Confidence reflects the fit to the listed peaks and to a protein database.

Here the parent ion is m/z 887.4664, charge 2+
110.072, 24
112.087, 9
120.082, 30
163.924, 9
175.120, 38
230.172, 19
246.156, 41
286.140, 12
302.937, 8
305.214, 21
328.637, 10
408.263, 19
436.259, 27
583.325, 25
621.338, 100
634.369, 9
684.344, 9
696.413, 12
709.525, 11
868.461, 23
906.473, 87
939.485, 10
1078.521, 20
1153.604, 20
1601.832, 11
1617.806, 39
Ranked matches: {"[TMTpro]-MFLGDAVDVFEAR": 0.99}
Molecular formula: C74[13C]7H125N17[15N]2O23S
Intensity explained: 77%
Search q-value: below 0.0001
Residues the ladder does not order: G4-D5, V7-D8, V9-E11
Fragment annotation: 112.087 = Imm-R-NH3; 120.082 = Imm-F; 175.120 = y1; 246.156 = y2; 286.140 = internal LGD; 305.214 = intact tag; 408.263 = a1; 436.259 = b1; 583.325 = b2; 621.338 = y5; 696.413 = b3; 868.461 = b5; 906.473 = y8; 939.485 = b6; 1078.521 = y10; 1153.604 = b8

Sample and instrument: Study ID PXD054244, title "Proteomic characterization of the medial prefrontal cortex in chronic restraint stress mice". Source organism: Mus musculus. Sample details: material: medial prefrontal cortex. Enzyme: trypsin. The peptides were measured on Orbitrap Fusion Lumos.